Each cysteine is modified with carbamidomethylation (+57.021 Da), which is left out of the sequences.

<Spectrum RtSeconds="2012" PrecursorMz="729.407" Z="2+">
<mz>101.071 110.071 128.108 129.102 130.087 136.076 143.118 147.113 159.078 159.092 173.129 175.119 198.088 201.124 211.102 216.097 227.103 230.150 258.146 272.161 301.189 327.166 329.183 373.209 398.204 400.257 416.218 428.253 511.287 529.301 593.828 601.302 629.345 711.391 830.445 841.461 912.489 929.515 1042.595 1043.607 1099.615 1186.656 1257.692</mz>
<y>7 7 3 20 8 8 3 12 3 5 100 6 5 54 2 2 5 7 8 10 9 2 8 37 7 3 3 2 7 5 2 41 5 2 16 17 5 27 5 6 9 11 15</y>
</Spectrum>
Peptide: TVASGIVTKPMPEK 99%
PTMs: none; Intensity explained: 86%; Observed mass: 1456.799 Da; Residues the ladder does not order: T1-V2, T8-K9, P10-M11, P12-E13
Ion assignments:
173.13 → a2
201.12 → b2
601.30 → y5
373.21 → y3
929.52 → y8
129.10 → y1-H2O
830.45 → y7
1257.69 → y12
147.11 → y1
1186.66 → y11
272.16 → b3
1099.62 → y10
329.18 → ASGI internal
130.09 → y1-NH3
258.15 → y2-H2O
398.20 → b5-H2O
230.15 → TK internal
511.29 → b6-H2O
1043.61 → y9 M+1
529.30 → b6
912.49 → y8-NH3
629.35 → y12++
1042.60 → y9
198.09 → ASG-H2O internal
227.10 → PE internal
159.08 → AS internal
416.22 → b5
593.83 → y11++
216.10 → ASG internal

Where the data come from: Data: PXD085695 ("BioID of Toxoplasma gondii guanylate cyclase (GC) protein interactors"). The sample was sourced from Toxoplasma gondii RH. The study looks for proteins that interact with the Toxoplasma gondii guanylate cyclase (GC) complex using BioID proximity labeling. Tachyzoites expressing endogenously tagged GC-BirA-3HA and parental untagged tachyzoites were labeled with biotin, and biotinylated proteins were captured on streptavidin beads and identified by LC-MS/MS, with two biological replicates per line. The sample: strain: RH; material: tachyzoites (purified from human foreskin fibroblasts); treatment: biotin 160 µM; time: 18 h; medium: D10 medium on human foreskin fibroblasts; extract: streptavidin pull-down of biotinylated proteins, on-bead trypsin digest. The digesting enzyme was trypsin. Which instrument? Q Exactive.